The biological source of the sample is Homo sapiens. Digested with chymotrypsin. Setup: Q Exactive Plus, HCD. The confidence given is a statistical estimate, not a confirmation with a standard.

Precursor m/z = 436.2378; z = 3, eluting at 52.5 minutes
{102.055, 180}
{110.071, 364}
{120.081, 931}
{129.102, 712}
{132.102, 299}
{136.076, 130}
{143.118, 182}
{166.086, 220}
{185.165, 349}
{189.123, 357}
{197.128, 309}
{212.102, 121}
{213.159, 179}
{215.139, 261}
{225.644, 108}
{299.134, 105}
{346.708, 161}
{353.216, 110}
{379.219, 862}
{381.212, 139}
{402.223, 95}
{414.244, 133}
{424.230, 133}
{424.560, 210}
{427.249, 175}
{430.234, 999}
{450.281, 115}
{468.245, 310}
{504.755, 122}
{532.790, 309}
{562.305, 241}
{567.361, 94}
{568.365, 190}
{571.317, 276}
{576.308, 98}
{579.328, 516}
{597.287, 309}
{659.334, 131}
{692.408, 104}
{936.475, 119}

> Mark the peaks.
ion	m/z
y1	166.086
y3	450.281
y3++	225.644
y4	579.328
y5	692.408
y5++	346.708
y7	936.475
y8++	532.790
b9++	571.317
y4-NH3	562.305
y6-H2O++	402.223
b3-H2O	353.216
b4-H2O	468.245
b5-H2O	597.287
a1	102.055
a2	215.139
parent-H2O+++	430.234
ERK internal	414.244
immonium F	120.081

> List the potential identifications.
ELKDEIERKF
Estimated probability: 99%